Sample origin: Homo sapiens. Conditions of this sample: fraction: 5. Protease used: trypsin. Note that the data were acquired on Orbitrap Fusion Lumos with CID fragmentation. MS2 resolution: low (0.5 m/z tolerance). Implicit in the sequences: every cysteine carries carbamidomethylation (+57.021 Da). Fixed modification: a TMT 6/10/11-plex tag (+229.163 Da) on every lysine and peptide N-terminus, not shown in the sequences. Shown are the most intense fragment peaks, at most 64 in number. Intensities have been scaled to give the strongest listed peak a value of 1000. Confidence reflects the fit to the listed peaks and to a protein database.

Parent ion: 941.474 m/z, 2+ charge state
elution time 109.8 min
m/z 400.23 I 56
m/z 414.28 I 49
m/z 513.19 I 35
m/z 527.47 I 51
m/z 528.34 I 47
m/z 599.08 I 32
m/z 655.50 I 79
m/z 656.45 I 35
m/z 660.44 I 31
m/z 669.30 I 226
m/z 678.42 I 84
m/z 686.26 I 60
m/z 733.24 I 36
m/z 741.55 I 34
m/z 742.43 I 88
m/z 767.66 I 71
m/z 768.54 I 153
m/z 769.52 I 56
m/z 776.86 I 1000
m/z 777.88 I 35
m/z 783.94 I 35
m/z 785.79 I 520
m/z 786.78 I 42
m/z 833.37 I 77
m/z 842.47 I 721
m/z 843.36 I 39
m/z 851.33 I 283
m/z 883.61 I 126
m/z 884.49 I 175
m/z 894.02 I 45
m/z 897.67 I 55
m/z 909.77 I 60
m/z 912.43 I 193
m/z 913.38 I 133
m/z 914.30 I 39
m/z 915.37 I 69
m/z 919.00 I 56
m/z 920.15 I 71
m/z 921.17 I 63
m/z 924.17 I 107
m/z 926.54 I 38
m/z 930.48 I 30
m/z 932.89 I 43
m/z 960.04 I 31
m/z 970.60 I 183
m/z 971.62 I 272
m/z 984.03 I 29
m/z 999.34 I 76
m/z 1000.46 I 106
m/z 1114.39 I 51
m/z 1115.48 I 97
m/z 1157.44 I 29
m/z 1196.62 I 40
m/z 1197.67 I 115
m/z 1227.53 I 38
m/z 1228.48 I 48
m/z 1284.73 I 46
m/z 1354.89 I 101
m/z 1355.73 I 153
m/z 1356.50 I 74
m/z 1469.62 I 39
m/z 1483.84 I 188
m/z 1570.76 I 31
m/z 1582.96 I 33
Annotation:
* 669.30 = y6-NH3
* 912.43 = y8
* 970.60 = b7
* 1355.73 = y12
* 768.54 = b5
* 913.38 = y8 isotope
* 883.61 = b6
* 1354.89 = b11
* 655.50 = b4
* 686.26 = y6
* 769.52 = b5 isotope
* 400.23 = y3
* 527.47 = b3
* 414.28 = b2
* 1196.62 = b9
* 1227.53 = y11
* 656.45 = b4 isotope
Candidate: AILQLDSPESAQSMY
ID confidence: 0.99
Mods: only the fixed ones; Calculated monoisotopic mass: 1880.9393 Da; Matched intensity: 25%; Bonds covered: 9 of 14; Stretches of unproven order: A1-I2, P8-E9, S10-A11, S13-Y15